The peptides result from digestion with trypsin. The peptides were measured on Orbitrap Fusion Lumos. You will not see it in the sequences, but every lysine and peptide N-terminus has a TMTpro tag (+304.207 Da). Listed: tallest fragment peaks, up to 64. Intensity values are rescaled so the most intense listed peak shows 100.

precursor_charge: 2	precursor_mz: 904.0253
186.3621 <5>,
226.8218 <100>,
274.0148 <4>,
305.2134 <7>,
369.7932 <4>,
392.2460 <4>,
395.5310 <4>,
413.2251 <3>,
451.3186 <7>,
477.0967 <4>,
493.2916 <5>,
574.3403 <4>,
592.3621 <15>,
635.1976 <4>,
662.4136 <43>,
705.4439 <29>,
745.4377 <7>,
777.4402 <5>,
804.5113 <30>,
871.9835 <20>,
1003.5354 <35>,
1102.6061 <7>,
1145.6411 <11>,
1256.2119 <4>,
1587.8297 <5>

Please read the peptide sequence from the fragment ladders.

The 2+ precursor at m/z 904.0253 corresponds to a neutral mass of 1806.036 Da.

y ions: C-terminus first, starting mass water plus a proton (19.018):
y1 451.3186: +432.3008 = K(+304.21)
y3 662.4136: +211.0950 = a gap (could be N + P, in either order)
y4 777.4402: +115.0266 = D
y6 1003.5354: +226.0952 = a gap (could be E + P, in either order)
y7 1102.6061: +99.0707 = V
Remaining mass between the last y ion and MH+: 704.44 = a gap of unknown composition

b ions read from the N-terminal end; the starting point is a proton (1.007):
b1 392.2460: +391.2387 = S with the terminal +304.21
b2 493.2916: +101.0456 = T
b3 592.3621: +99.0705 = V
b4 705.4439: +113.0818 = L/I
b5 804.5113: +99.0674 = V
b? 1145.6411: +341.1298 = a gap of unknown composition
Whole peptide (MH+, less water) minus the last b ion: 643.39 = a gap of unknown composition

Partial sequence: STVLV[226.0952]D[211.0950]K. Read L as L or I.

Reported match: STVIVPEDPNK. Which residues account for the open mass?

The gap of 226.0952 is PE, calculated 226.095.
The gap of 211.0950 is PN, calculated 211.096.
Whole peptide: calculated 1806.038 Da, measured 1806.036.

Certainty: very high
Peaks accounted for: 305.2134: whole tag | 392.2460: b1 | 451.3186: y1 | 493.2916: b2 | 592.3621: b3 | 662.4136: y3 | 705.4439: b4 | 777.4402: y4 | 804.5113: b5 | 1003.5354: y6 | 1102.6061: y7 | 1145.6411: b8